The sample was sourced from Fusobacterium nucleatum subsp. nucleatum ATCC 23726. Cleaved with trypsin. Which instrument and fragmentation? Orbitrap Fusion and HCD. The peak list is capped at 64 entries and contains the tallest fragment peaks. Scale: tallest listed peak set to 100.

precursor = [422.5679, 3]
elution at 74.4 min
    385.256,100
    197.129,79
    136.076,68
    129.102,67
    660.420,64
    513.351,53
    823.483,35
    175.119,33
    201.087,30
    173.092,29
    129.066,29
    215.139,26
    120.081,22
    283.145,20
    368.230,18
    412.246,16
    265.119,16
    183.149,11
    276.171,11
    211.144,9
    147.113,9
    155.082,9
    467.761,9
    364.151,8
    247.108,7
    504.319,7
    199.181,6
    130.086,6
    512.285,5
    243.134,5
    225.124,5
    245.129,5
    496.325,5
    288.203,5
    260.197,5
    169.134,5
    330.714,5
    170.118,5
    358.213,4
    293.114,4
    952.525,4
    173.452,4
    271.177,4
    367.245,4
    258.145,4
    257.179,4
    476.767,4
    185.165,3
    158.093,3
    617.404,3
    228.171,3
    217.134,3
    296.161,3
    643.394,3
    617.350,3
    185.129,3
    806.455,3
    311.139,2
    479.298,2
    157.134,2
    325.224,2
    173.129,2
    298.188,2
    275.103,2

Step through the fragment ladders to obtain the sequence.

Charge 3+ and m/z 422.5679 put the neutral mass of the precursor at 1264.682 Da.

y series (read from the C-terminus; start 19.018, water plus a proton):
y1 175.119: +156.101 = R
y2 288.203: +113.084 = L/I
y3 385.256: +97.053 = P
y4 513.351: +128.095 = K
y5 660.420: +147.069 = F
y6 823.483: +163.063 = Y
y7 952.525: +129.042 = E
The last y ion falls 313.16 short of MH+, which corresponds to an unresolved gap

Result: [gap 313.16]EYFKPLR, incomplete where a mass is shown. Read L as L or I.

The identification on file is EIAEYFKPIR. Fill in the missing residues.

The gap of 313.16 is EIA, calculated 313.164.
Calculated mass 1264.682 Da; observed 1264.682 Da.

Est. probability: 99%
Interpreted peaks: 120.08: immonium F, 136.08: immonium Y, 157.13: internal IA-CO, 158.09: y1-NH3, 173.09: internal AE-CO, 175.12: y1, 183.15: internal PI-CO, 185.13: internal IA, 201.09: internal AE, 211.14: internal PI, 215.14: a2, 225.12: b2-H2O, 243.13: b2, 257.18: y4++, 265.12: internal EY-CO, 271.18: y2-NH3, 275.10: internal EY-H2O, 276.17: internal FK, 283.15: internal YF-CO, 288.20: y2, 293.11: internal EY, 296.16: b3-H2O, 311.14: internal YF, 330.71: y5++, 364.15: internal AEY, 367.25: y3-H2O, 368.23: y3-NH3, 385.26: y3, 412.25: y6++, 467.76: y7-H2O++, 476.77: y7++, 496.33: y4-NH3, 512.29: y8++, 513.35: y4, 643.39: y5-NH3, 660.42: y5, 806.46: y6-NH3, 823.48: y6, 952.53: y7